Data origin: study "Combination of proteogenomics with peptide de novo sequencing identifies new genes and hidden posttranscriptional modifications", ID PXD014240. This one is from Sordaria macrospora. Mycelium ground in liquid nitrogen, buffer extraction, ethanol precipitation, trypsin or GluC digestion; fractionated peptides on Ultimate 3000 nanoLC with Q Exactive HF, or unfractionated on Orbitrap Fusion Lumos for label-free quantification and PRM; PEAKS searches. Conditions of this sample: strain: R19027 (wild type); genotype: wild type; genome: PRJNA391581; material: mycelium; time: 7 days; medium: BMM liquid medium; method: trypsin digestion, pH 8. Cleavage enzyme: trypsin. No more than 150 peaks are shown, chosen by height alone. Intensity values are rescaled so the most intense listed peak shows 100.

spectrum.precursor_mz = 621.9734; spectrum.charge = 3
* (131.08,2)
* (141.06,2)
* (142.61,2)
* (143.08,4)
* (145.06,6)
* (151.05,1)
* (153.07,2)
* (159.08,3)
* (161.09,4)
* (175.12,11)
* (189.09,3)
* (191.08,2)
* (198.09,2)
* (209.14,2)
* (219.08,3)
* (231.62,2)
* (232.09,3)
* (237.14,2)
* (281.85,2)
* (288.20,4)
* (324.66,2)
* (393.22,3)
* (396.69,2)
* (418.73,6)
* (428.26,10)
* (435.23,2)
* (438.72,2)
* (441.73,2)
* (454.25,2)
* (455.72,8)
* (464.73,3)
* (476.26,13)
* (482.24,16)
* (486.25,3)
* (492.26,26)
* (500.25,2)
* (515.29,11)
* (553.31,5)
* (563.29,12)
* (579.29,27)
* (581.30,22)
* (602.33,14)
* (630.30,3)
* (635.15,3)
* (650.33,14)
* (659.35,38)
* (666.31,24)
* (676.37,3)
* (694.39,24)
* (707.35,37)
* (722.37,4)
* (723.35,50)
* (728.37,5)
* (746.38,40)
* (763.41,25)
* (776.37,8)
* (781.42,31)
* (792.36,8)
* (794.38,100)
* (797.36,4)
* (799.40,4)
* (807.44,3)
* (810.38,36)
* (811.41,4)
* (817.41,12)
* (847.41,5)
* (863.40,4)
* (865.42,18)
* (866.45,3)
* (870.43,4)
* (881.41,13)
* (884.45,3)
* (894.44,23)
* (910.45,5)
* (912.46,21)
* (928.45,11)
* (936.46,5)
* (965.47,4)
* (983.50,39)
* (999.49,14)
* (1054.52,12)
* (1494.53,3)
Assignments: 175.12 (y1) | 288.20 (y2) | 476.26 (y4) | 563.29 (y5) | 650.33 (y6) | 707.35 (y7) | 794.38 (y8) | 865.42 (y9) | 936.46 (y10) | 189.09 (b2) | 482.24 (b5) | 581.30 (b6) | 694.39 (b7) | 781.42 (b8) | 928.45 (b9) | 464.73 (b9++) | 999.49 (b10) | 500.25 (b10++) | 579.29 (b12++) | 723.35 (b16++) | 776.37 (y8-H2O) | 847.41 (y9-H2O) | 676.37 (b7-H2O) | 763.41 (b8-H2O) | 910.45 (b9-H2O) | 455.72 (b9-H2O++) | 161.09 (a2) | 553.31 (a6) | 131.08 (TG-CO internal) | 141.06 (TG-H2O internal) | 143.08 (AA internal) | 145.06 (SG internal) | 159.08 (TG internal) | 191.08 (M[Oxidation]A-CO internal) | 209.14 (VH-CO internal) | 219.08 (M[Oxidation]A internal) | 232.09 (SGS internal) | 237.14 (VH internal) | 393.22 (GVHV internal)
Suggested sequence: STGVHVLSM[Oxidation]AASGSSGMLR
Certainty: probable
Alternatives: STGVHVLSMAASGSSGM[Oxidation]LR (outside chance)
Same sequence; the site is what is uncertain.
Modified residues: oxidation on M9; Error: +0.3 ppm; Share of listed intensity explained: 56%; Cleavages seen: 15 of 18; Protein: Fruit body lectin homologue (tap1, Q50IV4); Location: 37-55; Protein's organism: Sordaria macrospora